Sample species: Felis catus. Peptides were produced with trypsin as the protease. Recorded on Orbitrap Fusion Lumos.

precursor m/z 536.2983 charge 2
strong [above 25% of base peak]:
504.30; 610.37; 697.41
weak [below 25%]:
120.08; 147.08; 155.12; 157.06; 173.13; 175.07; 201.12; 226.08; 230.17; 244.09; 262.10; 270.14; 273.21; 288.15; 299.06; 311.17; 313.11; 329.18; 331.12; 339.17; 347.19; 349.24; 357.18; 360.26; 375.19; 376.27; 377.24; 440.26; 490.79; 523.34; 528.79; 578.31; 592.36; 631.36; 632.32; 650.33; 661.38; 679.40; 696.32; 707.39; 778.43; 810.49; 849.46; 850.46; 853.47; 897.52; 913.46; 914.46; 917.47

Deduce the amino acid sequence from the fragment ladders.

Precursor (2+) at m/z 536.2983: neutral mass 1070.582 Da.

The y series is read from the C-terminus and starts from water plus a proton (19.018):
y1 376.27: +357.25 = K(+229.16)
y2 523.34: +147.07 = F
y3 610.37: +87.03 = S
y4 697.41: +87.04 = S
y5 810.49: +113.08 = L/I
y6 897.52: +87.03 = S
From the final y ion to the whole peptide (MH+): 174.07 = a mass that would fit S + S

Here is the b series, read from the N-terminus and starting from a proton (1.007):
b2 175.07: +174.06 = a mass that would fit S + S
b3 262.10: +87.03 = S
b4 375.19: +113.09 = L/I
b? 696.32: +321.13 = an unassigned stretch
Difference between MH+ less water and the last b ion: 357.26 = K(+229.16)

Together the steps give [gap 174.06]SLSSFK[+229.1629], with each open stretch written as its mass. Read L as L or I.

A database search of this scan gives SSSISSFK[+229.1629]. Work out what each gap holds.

Gap 174.06 -> SS (174.064)
Calculated mass 1070.581 Da; observed 1070.582 Da.

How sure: almost certain, 99%
Annotated peaks: y(1) 376.27 | y(2) 523.34 | y(3) 610.37 | y(4) 697.41 | y(5) 810.49 | y(6) 897.52 | b(2) 175.07 | b(3) 262.10 | b(4) 375.19 | b(7) 696.32 | y(3)-H2O 592.36 | y(4)-H2O 679.40 | y(6)-H2O 2+ 440.26 | b(2)-H2O 157.06 | b(3)-H2O 244.09 | b(4)-H2O 357.18 | a(2) 147.08 | a(4) 347.19 | int(SI-CO) 173.13 | int(SI) 201.12 | int(SSI-H2O) 270.14 | int(SSI) 288.15 | imm. F 120.08 | whole tag 230.17